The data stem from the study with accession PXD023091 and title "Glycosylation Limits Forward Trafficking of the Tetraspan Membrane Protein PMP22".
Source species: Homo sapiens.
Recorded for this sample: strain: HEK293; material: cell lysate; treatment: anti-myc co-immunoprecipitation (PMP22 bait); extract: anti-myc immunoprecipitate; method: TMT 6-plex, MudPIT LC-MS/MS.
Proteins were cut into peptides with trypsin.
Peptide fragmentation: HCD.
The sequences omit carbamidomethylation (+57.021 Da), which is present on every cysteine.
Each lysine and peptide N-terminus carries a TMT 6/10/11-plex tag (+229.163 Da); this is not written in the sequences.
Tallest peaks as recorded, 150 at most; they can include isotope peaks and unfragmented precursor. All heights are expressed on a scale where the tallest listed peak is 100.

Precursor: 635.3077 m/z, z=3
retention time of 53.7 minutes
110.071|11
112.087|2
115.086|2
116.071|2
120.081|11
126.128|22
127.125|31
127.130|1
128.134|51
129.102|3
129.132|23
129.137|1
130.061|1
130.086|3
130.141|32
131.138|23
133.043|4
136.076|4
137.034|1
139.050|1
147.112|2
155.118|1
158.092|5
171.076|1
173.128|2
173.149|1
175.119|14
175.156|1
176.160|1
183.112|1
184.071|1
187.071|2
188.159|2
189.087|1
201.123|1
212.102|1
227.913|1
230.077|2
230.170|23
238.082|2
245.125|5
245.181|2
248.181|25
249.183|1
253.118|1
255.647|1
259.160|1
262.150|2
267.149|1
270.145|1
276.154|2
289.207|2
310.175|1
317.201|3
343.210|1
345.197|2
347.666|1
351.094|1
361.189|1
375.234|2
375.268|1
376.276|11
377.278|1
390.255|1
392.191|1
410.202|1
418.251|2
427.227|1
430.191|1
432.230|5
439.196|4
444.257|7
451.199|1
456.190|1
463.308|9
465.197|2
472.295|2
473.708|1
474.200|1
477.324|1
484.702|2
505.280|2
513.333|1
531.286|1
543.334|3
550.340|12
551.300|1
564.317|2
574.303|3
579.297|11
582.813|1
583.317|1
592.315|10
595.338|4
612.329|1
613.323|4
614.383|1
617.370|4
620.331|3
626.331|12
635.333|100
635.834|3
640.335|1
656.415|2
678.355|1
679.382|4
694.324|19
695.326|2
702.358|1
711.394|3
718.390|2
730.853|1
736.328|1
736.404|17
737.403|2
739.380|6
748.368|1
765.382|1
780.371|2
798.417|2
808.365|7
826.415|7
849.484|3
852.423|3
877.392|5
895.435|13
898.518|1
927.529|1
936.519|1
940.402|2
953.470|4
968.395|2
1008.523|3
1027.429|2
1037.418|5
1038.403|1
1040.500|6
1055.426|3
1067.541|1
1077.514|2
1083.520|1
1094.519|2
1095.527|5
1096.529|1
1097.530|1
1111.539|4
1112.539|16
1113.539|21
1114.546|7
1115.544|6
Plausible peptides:
  DSFDNCSLGESSK, very high
Modified residues: only the fixed ones; Formula: C73[13C]8H128N18[15N]2O30S; Calculated monoisotopic mass: 1902.9035 Da; Error: -1.2 ppm; Matched intensity: 44%; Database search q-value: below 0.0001; Protein: Telomere-associated protein RIF1 (RIF1, Q5UIP0); Location: 1687-1699; Species: Homo sapiens; Neutral mass: 1902.901 Da; Residues whose order the peaks leave open: none
Ion assignments: immonium F (120.08), reporter (126.13), reporter (127.13), reporter (127.13), reporter (128.13), reporter (129.13), reporter (129.14), reporter (130.14), reporter (131.14), immonium C(cam) (133.04), cleaved tag (230.17), a1+ (317.20), b1+ (345.20), y1+ (376.28), y1+ isotope (377.28), b2+ (432.23), y2+ (463.31), y3+ (550.34), a3+ (551.30), b3+ (579.30), y4+ (679.38), b4+ (694.32), b4+ isotope (695.33), y5-H2O+ (718.39), y5+ (736.40), y5+ isotope (737.40), y12++ (780.37), b5+ (808.37), y6+ (849.48), y7+ (936.52), a6+ (940.40), b6+ (968.40), a7+ (1027.43), b7-H2O+ (1037.42), b7-NH3+ (1038.40), b7+ (1055.43)